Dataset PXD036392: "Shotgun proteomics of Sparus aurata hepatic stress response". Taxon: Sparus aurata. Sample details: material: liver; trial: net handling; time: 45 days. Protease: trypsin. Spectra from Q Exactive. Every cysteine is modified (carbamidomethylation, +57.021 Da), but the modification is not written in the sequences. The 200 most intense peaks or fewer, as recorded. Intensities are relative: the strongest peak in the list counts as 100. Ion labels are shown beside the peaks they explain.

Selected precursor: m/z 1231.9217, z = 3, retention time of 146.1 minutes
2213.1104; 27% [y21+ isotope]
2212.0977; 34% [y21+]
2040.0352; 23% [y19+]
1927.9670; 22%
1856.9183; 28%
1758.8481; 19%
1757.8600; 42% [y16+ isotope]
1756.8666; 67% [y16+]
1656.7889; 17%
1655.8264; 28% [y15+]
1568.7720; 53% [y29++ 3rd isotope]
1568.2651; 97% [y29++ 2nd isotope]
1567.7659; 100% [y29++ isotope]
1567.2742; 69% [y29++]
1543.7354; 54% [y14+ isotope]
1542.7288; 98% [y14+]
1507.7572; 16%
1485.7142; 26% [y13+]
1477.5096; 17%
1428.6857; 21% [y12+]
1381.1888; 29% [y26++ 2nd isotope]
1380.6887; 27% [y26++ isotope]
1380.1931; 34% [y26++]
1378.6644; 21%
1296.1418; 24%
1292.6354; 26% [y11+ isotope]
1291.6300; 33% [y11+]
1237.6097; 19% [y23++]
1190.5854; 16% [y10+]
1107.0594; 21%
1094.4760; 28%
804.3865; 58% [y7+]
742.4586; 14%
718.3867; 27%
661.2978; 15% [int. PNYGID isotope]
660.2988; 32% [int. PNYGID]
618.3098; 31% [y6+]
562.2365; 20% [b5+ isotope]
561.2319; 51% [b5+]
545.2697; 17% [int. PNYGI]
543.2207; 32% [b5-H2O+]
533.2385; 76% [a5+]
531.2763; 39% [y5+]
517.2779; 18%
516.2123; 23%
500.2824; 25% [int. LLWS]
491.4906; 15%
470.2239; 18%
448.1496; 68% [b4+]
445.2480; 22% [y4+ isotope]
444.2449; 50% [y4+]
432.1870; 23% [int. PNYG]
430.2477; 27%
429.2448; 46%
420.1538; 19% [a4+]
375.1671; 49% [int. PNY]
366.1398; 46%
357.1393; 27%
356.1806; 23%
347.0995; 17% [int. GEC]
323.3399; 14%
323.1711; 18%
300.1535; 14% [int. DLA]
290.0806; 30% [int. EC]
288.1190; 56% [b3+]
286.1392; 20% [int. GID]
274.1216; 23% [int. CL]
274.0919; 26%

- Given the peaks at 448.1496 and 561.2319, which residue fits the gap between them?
  The separation is 113.0823, consistent with leucine or isoleucine (L/I) at residue mass 113.0841.

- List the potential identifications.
  TGECLPNYGIDYVGDLAVTLGGHTCLLWSSPEAK
How sure: confident, 99%
Lower-ranked matches: none in contention

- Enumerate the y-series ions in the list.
  y4, y5, y6, y7, y10, y11, y12, y13, y14, y15, y16, y19, y21, y23, y26 and y29.